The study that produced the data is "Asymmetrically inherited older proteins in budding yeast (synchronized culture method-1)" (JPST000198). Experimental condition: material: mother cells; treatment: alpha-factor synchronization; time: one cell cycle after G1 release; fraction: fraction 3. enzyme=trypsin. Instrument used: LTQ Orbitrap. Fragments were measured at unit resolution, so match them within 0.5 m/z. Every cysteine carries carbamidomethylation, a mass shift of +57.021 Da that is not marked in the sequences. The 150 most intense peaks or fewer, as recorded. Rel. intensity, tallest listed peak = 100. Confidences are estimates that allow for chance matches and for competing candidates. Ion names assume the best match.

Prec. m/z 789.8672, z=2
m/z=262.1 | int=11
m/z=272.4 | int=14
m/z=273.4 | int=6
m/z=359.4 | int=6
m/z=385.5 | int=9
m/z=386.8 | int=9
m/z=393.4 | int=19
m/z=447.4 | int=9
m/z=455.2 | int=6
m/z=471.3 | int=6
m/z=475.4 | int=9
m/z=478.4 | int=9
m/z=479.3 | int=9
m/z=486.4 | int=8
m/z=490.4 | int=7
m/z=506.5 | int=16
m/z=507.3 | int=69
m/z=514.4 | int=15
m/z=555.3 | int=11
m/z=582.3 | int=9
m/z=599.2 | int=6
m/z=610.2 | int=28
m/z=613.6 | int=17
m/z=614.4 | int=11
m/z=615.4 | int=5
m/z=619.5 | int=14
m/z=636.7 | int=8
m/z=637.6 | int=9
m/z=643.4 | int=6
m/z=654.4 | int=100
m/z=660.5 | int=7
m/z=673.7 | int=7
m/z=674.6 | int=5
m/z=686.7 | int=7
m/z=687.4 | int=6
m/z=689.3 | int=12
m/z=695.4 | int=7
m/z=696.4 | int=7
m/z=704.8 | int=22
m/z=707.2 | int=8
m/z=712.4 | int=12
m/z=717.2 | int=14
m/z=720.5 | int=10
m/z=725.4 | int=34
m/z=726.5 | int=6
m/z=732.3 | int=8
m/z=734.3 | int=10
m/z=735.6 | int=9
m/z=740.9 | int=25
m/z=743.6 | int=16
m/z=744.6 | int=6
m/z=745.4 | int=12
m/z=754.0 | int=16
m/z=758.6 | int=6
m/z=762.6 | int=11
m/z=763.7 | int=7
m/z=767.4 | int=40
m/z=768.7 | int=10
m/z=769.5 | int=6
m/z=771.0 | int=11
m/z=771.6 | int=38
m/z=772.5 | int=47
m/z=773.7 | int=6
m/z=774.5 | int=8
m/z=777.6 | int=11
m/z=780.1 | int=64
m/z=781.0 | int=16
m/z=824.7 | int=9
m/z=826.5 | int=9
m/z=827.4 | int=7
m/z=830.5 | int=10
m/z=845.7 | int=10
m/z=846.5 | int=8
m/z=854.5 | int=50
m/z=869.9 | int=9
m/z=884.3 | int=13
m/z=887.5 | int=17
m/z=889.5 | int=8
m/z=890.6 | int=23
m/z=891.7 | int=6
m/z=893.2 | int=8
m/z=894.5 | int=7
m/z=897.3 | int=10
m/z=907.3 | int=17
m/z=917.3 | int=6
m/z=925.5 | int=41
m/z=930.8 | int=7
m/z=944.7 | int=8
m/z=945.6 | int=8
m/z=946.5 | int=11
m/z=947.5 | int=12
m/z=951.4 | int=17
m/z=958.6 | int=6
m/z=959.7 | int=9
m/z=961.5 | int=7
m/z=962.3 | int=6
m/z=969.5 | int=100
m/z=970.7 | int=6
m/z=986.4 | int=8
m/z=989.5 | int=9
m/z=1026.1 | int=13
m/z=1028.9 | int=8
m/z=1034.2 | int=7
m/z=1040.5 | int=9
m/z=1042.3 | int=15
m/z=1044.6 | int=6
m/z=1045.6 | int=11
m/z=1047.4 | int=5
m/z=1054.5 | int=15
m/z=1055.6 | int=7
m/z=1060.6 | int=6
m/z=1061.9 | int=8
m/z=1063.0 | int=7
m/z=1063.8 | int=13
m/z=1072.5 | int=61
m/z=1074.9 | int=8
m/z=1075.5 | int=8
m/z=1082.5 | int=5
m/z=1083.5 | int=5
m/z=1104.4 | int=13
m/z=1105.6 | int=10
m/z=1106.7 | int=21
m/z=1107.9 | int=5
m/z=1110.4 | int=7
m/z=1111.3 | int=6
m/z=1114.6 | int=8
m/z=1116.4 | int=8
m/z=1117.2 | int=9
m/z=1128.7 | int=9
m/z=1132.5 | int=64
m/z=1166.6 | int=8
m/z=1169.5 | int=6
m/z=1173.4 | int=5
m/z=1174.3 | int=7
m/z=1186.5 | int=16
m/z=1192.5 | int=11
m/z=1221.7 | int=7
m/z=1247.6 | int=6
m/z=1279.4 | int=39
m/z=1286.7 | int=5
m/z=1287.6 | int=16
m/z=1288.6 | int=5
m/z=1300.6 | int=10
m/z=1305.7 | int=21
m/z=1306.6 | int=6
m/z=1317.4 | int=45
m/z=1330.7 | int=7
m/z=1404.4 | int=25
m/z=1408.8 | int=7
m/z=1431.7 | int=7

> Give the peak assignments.
- y2 +SR, 262.1
- y3 +M, 393.4
- y4 +N, 507.3
- y5 +F, 654.4
- y6 +L, 767.4
- y7 +S, 854.5
- y8 +D, 969.5
- y9 +Y, 1132.5
- y10 +F, 1279.4
- y11 +E, 1408.8
- y11²⁺, 704.8
- b4, 447.4
- b5 +Y, 610.2
- b6 +D, 725.4
- b8 +SL, 925.5
- b9 +F, 1072.5
- b10 +N, 1186.5
- b11 +M, 1317.4
- y9-H2O, 1114.6
- b9-H2O, 1054.5
- b10-NH3, 1169.5
- b11-NH3, 1300.6
- a5, 582.3
- b6 13C, 726.5
- y8 13C, 970.7
- b9-H2O 13C, 1055.6

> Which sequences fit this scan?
{"GIEFYDSLFNMSR": "99%"}

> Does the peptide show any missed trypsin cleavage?
None present.

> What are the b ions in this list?
b4, b5, b6, b8, b9, b10 and b11.

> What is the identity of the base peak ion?
You are looking at y5 at m/z 654.4, which corresponds to the last 5 residues (FNMSR), charge 1+.

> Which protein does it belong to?
Vacuolar-sorting protein BRO1 (BRO1, P48582), residues 684 to 696.